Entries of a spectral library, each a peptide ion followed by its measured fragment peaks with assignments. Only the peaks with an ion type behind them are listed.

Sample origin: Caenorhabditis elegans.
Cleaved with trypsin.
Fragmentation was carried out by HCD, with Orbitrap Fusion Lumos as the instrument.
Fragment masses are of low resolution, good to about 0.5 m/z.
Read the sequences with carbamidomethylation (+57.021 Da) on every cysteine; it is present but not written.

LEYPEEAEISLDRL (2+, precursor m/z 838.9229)
(215.14, 0.207) = a2
(243.19, 0.610) = b2
(288.28, 0.084) = y2
(403.31, 0.039) = y3
(406.26, 0.071) = b3
(516.37, 0.040) = y4
(603.44, 0.229) = y5
(627.43, 0.093) = y11-H2O^2+
(636.39, 0.817) = y11^2+
(708.94, 0.049) = y12-H2O^2+
(716.48, 0.170) = y6
(717.93, 0.608) = y12^2+
(761.35, 0.016) = b6
(832.41, 0.039) = b7
(845.53, 0.168) = y7
(916.50, 0.226) = y8
(917.37, 0.014) = y8 13C
(1027.46, 0.026) = y9-H2O
(1045.59, 0.245) = y9
(1174.58, 0.194) = y10
(1271.72, 1.000) = y11
Confidence: firm, 99%